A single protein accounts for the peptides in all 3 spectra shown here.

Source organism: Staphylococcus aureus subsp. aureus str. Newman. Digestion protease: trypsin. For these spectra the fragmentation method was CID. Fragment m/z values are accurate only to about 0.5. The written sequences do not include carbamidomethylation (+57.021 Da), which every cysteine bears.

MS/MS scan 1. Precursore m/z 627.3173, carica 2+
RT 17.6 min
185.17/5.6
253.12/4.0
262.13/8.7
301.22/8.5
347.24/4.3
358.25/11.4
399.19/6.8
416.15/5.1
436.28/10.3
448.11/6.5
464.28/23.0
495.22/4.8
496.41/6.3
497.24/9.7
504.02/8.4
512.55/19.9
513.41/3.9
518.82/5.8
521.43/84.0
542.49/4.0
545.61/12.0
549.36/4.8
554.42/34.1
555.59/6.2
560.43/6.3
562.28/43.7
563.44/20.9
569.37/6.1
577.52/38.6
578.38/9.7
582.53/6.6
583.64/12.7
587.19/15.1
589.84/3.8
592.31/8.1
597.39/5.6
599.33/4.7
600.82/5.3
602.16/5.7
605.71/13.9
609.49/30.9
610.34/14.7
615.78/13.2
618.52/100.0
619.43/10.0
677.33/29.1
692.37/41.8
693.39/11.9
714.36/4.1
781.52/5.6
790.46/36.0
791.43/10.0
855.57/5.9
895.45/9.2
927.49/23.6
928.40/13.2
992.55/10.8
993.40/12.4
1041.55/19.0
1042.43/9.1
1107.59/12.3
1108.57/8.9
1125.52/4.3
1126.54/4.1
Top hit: VINHLDYHDK
ID confidence: high, 99%
Annotation: 618.52 is prec-H2O++; 521.43 is y8++; 562.28 is y4; 692.37 is b6; 577.52 is b5; 790.46 is y6; 554.42 is b9++; 677.33 is y5; 927.49 is y7; 464.28 is b4; 563.44 is y4 isotope; 1041.55 is y8; 928.40 is y7 isotope; 1107.59 is b9; 693.39 is b6 isotope; 992.55 is b8; 436.28 is a4; 791.43 is y6 isotope; 578.38 is b5 isotope; 1042.43 is y8 isotope; 1108.57 is b9 isotope; 262.13 is y2; 399.19 is y3; 560.43 is b5-NH3; 855.57 is b7; 185.17 is a2; 549.36 is a5

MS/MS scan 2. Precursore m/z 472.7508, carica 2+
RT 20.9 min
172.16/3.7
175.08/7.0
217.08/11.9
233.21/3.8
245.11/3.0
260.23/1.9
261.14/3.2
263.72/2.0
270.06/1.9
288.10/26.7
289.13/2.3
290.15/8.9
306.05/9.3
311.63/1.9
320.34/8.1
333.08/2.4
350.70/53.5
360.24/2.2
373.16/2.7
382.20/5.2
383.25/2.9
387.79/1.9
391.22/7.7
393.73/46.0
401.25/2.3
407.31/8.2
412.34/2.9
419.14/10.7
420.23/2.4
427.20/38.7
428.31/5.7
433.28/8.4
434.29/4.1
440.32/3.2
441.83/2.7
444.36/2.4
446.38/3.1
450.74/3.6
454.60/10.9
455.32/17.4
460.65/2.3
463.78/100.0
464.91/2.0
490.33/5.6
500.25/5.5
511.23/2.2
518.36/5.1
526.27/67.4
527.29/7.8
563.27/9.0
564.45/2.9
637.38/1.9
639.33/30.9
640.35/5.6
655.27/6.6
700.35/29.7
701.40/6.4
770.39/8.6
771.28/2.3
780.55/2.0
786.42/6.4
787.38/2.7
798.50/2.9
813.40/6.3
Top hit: GTFIVHDR
ID confidence: high, 99%
Annotation: 463.78 is prec-H2O++; 526.27 is y4; 393.73 is y6++; 427.20 is y3; 639.33 is y5; 288.10 is b3-H2O; 419.14 is b4; 306.05 is b3; 290.15 is y2; 770.39 is b7; 320.34 is y5++; 527.29 is y4 isotope; 391.22 is a4; 175.08 is y1; 655.27 is b6; 786.42 is y6; 428.31 is y3 isotope; 490.33 is a5; 640.35 is y5 isotope; 500.25 is b5-H2O; 518.36 is b5; 787.38 is y6 isotope; 420.23 is b4 isotope; 401.25 is b4-H2O; 771.28 is b7 isotope; 637.38 is b6-H2O

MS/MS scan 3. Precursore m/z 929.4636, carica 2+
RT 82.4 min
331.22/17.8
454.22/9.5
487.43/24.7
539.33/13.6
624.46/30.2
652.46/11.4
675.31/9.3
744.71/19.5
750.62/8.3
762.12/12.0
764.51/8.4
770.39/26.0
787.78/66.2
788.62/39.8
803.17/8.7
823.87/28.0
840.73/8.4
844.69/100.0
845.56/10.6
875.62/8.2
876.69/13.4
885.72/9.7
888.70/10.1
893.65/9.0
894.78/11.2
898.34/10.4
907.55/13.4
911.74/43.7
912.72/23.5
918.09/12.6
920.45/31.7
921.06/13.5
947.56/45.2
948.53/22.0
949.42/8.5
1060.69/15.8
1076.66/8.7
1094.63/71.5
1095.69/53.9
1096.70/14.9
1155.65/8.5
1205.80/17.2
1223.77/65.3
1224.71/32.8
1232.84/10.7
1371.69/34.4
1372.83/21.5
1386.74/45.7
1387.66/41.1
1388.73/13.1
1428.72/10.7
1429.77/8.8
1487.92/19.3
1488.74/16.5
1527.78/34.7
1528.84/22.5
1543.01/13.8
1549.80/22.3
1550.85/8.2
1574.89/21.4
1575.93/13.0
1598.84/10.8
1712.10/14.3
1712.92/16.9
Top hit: AVLSTYEFCYHGVALK
ID confidence: high, 99%
Annotation: 844.69 is y14++; 1094.63 is y9; 787.78 is y13++; 1223.77 is y10; 1095.69 is y9 isotope; 1386.74 is y11; 947.56 is y8; 1387.66 is y11 isotope; 1527.78 is b13; 1371.69 is b11; 1224.71 is y10 isotope; 920.45 is prec-H2O++; 624.46 is y6; 487.43 is y5; 1528.84 is b13 isotope; 948.53 is y8 isotope; 1372.83 is b11 isotope; 1574.89 is y13; 744.71 is y12++; 1487.92 is y12; 331.22 is y3; 1488.74 is y12 isotope; 1575.93 is y13 isotope; 1598.84 is b14; 1428.72 is b12; 1429.77 is b12 isotope; 1076.66 is y9-H2O; 764.51 is b7

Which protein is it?
Aspartokinase (thrA, A0A0H3KCK0).

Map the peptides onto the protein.
VINHLDYHDK (63-72), GTFIVHDR (288-295), AVLSTYEFCYHGVALK (443-458).

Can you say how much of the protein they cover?
In residues: 34 of 464, or 7%.